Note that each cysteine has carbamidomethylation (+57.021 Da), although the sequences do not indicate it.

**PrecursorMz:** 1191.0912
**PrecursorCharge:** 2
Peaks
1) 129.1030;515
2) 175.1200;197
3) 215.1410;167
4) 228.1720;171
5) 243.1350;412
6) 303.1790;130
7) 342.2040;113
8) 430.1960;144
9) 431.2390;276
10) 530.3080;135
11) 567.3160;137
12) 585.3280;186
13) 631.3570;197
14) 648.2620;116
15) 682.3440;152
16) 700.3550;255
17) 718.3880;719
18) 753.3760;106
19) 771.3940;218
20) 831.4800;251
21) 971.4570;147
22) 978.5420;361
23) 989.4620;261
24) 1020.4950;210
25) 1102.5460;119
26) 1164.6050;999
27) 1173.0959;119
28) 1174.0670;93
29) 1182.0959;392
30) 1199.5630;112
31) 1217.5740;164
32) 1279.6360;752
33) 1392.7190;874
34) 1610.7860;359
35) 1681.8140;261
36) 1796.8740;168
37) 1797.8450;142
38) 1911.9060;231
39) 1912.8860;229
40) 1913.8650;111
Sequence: ELVKDDAW[+31.9898]LDGEFISTVQQR (highly likely, 90%)
Modified residues: dioxidation on W8 | Elemental formula: C104H161N27O37 | Precursor mass error: +5.5 ppm | Share of listed intensity explained: 84% | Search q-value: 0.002
Fragment ions: 175.1200 = y1, 215.1410 = a2, 228.1720 = internal-VK, 243.1350 = b2, 303.1790 = y2, 342.2040 = b3, 430.1960 = internal-KDDA, 431.2390 = y3, 530.3080 = y4, 567.3160 = b5-H2O, 585.3280 = b5, 631.3570 = y5, 682.3440 = b6-H2O, 700.3550 = b6, 718.3880 = y6, 753.3760 = b7-H2O, 771.3940 = b7, 831.4800 = y7, 971.4570 = b8-H2O, 978.5420 = y8, 989.4620 = b8, 1020.4950 = y17^2+, 1102.5460 = b9, 1164.6050 = y10, 1182.0959 = precursor-H2O^2+, 1199.5630 = b10-H2O, 1217.5740 = b10, 1279.6360 = y11, 1392.7190 = y12, 1610.7860 = y13, 1681.8140 = y14

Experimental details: This sample is of Arabidopsis thaliana origin. Sample conditions: strain: Col-0; genotype: wild type; material: seedlings (cotyledons); treatment: lincomycin; time: 6 days after sowing; extract: soluble protein fraction. The proteins were cleaved with trypsin. Acquired on Q Exactive.